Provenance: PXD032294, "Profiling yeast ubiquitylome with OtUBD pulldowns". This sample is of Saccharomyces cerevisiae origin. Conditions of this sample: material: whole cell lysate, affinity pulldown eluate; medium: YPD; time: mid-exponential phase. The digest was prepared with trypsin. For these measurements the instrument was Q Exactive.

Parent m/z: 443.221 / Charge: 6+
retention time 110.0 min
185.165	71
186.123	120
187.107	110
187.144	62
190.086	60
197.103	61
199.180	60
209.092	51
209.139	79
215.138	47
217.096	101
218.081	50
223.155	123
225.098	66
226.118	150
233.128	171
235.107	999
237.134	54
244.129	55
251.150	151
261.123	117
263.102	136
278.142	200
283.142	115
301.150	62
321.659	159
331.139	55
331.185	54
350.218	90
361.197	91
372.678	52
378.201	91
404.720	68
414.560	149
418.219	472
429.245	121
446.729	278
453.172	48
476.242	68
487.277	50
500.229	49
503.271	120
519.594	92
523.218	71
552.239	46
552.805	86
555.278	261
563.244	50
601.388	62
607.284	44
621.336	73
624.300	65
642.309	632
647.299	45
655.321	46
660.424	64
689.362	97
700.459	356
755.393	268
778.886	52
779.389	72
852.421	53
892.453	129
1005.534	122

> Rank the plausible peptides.
DFGKDKPYFDAEHVIHISHGWR (near certain)

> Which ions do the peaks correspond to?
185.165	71 unassigned
186.123	120 internal GK
187.107	110 unassigned
187.144	62 unassigned
190.086	60 unassigned
197.103	61 internal SH-CO
199.180	60 unassigned
209.092	51 unassigned
209.139	79 internal HV-CO
215.138	47 unassigned
217.096	101 unassigned
218.081	50 unassigned
223.155	123 internal IH-CO
225.098	66 internal SH
226.118	150 unassigned
233.128	171 internal PY-CO
235.107	999 a2
237.134	54 internal HV
244.129	55 internal KD
251.150	151 internal IH
261.123	117 internal PY
263.102	136 b2
278.142	200 y4++
283.142	115 unassigned
301.150	62 internal GKD
321.659	159 y5++
331.139	55 unassigned
331.185	54 unassigned
350.218	90 internal HVI
361.197	91 y2
372.678	52 unassigned
378.201	91 y6++
404.720	68 unassigned
414.560	149 y10+++
418.219	472 y3
429.245	121 internal GKDK
446.729	278 y7++
453.172	48 internal DAEH
476.242	68 unassigned
487.277	50 internal HVIH
500.229	49 unassigned
503.271	120 y8++
519.594	92 y13+++
523.218	71 internal PYFD
552.239	46 unassigned
552.805	86 y9++
555.278	261 y4
563.244	50 b5
601.388	62 unassigned
607.284	44 b10++
621.336	73 y10++
624.300	65 y5-H2O
642.309	632 y5
647.299	45 unassigned
655.321	46 y16+++
660.424	64 unassigned
689.362	97 unassigned
700.459	356 unassigned
755.393	268 y6
778.886	52 y13++
779.389	72 y13++ 13C
852.421	53 y14++
892.453	129 y7
1005.534	122 y8

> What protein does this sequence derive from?
Glycerol-1-phosphate phosphohydrolase 1 (GPP1, P41277), residues 36 to 57.

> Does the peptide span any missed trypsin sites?
Missed cleavages: 1; C-terminal to K4.

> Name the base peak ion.
The ion a2 gives the peak at m/z 235.107; it corresponds to the first 2 residues (DF), charge 1+, minus CO.